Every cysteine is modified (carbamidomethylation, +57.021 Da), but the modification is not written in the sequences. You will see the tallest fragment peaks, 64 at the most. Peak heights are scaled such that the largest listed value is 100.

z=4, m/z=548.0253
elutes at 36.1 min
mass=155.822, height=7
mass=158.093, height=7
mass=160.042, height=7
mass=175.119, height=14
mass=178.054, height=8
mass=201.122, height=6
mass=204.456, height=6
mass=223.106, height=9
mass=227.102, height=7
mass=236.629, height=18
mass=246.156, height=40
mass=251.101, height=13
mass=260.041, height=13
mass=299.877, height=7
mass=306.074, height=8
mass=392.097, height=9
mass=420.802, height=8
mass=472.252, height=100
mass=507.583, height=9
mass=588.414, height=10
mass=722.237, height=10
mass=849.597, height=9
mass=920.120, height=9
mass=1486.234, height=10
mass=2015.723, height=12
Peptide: YSFDKTLVKEVEYDPEAR
P(correct): 60%
Runners-up: something else (prob. 40%)
Observed mass: 2188.072 Da
Annotation: 175.119: y1, 246.156: y2, 472.252: y4, 236.629: y4++, 251.101: b2, 158.093: y1-NH3, 223.106: a2, 227.102: internal PE

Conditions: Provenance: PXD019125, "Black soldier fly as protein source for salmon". Biological source: Salmo salar. Sample conditions: material: skin mucus; time: 7 weeks of feeding. Digestion protease: trypsin. Instrument = Q Exactive; fragmentation = HCD.